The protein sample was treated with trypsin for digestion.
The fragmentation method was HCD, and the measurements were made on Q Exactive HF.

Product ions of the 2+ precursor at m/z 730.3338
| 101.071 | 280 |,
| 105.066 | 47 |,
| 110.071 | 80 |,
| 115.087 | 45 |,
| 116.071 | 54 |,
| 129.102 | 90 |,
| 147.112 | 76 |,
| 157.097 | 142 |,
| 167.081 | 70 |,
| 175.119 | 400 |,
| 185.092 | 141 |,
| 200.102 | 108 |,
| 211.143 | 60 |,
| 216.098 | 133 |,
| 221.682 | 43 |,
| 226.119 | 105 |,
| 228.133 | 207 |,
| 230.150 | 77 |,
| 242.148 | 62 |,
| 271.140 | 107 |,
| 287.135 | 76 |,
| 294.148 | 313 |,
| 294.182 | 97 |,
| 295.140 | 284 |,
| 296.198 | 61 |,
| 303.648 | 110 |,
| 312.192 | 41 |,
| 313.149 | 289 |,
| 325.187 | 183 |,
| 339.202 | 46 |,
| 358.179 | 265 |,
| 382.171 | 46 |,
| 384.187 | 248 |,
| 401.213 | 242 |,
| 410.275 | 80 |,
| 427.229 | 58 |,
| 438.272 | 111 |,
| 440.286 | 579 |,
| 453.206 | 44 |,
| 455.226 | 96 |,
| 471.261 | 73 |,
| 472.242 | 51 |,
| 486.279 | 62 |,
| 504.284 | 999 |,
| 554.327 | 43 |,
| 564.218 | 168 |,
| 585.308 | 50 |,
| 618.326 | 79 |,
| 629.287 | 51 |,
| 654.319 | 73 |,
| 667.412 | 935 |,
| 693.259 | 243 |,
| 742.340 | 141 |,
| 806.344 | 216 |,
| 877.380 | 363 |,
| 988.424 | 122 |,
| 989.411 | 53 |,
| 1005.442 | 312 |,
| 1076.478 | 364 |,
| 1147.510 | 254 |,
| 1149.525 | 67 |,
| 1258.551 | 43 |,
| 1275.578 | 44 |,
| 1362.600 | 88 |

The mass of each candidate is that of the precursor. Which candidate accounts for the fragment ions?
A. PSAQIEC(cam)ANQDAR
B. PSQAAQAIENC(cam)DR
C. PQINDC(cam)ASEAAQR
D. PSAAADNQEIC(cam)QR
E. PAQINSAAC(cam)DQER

Answer: B

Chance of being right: 99%
Assignments: 175.119 is y1+, 1076.478 is y9+, 877.380 is y7+, 1005.442 is y8+, 313.149 is b3+, 295.140 is b3-H2O+, 101.071 is imm(Q), 1147.510 is y10+, 384.187 is b4+, 693.259 is y5+, 806.344 is y6+, 564.218 is y4+, 157.097 is a2+, 185.092 is b2+, 988.424 is y8-NH3+, 271.140 is int. QAA, 455.226 is b5+, 1362.600 is y12+, 287.135 is int. SQA, 654.319 is b7+, 167.081 is b2-H2O+, 427.229 is a5+, 629.287 is y11-H2O++, 1275.578 is y11+, 1258.551 is y11-NH3+